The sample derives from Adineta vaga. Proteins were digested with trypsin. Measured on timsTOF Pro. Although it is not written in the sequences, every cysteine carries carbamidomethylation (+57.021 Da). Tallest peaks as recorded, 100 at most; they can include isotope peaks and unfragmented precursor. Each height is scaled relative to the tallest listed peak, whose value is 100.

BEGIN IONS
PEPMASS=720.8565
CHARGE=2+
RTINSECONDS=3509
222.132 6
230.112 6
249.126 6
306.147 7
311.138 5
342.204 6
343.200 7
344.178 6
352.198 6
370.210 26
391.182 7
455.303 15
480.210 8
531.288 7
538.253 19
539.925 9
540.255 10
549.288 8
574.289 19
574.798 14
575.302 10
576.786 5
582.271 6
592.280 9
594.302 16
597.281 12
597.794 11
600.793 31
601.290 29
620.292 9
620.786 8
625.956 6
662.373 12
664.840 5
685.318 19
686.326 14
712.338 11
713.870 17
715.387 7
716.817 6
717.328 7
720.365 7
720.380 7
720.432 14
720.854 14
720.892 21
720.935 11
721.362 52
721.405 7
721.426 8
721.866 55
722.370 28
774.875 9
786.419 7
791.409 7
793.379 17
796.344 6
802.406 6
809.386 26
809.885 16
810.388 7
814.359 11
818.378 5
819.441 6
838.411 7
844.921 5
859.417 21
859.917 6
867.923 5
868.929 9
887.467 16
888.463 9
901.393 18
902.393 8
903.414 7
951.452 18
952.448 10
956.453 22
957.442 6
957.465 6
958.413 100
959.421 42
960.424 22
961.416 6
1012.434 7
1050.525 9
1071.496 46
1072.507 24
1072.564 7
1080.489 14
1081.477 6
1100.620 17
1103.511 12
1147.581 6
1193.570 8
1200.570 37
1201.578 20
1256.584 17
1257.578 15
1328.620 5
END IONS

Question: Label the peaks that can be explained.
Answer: [(391.18, "y(3) +DEK"), (538.25, "y(4) +F"), (685.32, "y(5) +F"), (814.36, "y(6) +E"), (901.39, "y(7) +S"), (958.41, "y(8) +G"), (1071.50, "y(9) +L"), (1256.58, "y(11) +GQ"), (370.21, "b(4)"), (1050.53, "b(10)"), (796.34, "y(6)-H2O"), (352.20, "b(4)-H2O"), (712.34, "precursor-NH3^2+"), (720.85, "precursor^2+"), (686.33, "y(5) M+1"), (902.39, "y(7) M+1"), (959.42, "y(8) M+1"), (960.42, "y(8) M+2"), (1072.51, "y(9) M+1"), (1257.58, "y(11) M+1")]

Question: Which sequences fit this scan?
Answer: LAGQLGSEFFDEK
Posterior probability: 99%
Alternatives: none

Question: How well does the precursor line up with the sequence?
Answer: Expected m/z 720.8539; deviation +3.6 ppm.

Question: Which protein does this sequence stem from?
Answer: Protein HGH1 homolog (EDS130_LOCUS12961, A0A814E6G1, Adineta ricciae), residues 432 to 444 (shared; other genes: 3).

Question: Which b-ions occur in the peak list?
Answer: b4 and b10.

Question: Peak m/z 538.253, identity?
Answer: Ion: y(4). m/z: 538.253. Corresponds to the last 4 residues (FDEK), charge 1+.